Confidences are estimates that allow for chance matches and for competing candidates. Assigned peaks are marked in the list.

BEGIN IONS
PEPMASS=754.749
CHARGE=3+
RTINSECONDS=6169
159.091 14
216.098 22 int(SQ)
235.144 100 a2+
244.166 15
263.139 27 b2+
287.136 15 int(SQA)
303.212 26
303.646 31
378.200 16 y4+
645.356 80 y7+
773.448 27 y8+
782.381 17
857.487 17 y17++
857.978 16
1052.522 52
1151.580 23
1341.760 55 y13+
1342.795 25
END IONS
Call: VYSQATASILNDLLKGPISSGK, strong
PTMs: none | Elemental formula: C100H168N26O33 | Calculated mass: 2261.2267 Da | Explained intensity: 62% | From protein: Penicillin-binding protein PBP1B (pbp1b, A0AAX1K2I8) | Protein positions: 602-623 | Species: Streptococcus mutans

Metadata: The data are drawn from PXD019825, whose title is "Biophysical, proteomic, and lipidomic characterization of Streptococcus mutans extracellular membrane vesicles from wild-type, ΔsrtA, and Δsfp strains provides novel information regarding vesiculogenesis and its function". Sampled organism(s): Streptococcus mutans serotype C. Sample conditions: material: cytoplasmic membrane; medium: Terleckyj defined medium; genotype: sfp deletion. Peptides were generated by digestion with trypsin. The mass spectrometer used for acquisition was Q Exactive HF.